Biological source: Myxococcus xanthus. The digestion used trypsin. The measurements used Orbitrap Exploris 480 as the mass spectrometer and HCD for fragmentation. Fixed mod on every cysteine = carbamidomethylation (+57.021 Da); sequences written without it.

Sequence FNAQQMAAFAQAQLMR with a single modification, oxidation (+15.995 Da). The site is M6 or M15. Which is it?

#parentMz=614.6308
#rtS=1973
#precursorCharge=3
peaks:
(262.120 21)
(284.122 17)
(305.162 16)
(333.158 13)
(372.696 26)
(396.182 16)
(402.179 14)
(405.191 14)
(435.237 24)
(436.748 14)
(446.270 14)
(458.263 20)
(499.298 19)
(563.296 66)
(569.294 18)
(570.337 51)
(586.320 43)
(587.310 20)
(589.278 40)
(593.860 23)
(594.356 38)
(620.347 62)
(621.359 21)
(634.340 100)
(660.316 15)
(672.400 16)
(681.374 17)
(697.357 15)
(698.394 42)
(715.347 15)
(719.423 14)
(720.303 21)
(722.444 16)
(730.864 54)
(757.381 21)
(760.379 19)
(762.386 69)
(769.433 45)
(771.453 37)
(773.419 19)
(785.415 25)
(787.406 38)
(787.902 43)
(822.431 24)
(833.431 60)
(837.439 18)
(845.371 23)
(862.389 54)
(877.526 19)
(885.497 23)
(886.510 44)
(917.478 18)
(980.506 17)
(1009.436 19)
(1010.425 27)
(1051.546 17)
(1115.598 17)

y4+ at 563.296, y5+ at 634.340 and y6+ at 762.386 can be explained by M15 but not by M6. The peptide is FNAQQMAAFAQAQLM[Oxidation]R; the site is M15.

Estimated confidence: 0.99
Fragment ions:
y5+: 634.340
y6+: 762.386
y4+: 563.296
y7+: 833.431
b8+: 862.389
y5-CH4SO+: 570.337
y7-CH4SO+: 769.433
y6-CH4SO+: 698.394
b5+: 589.278
y3+: 435.237
b8-NH3+: 845.371
b2+: 262.120
b6+: 720.303
b9+: 1009.436
y4-CH4SO+: 499.298
y8+: 980.506
y9+: 1051.546
a3+: 305.162
internal QMAA: 402.179
b3+: 333.158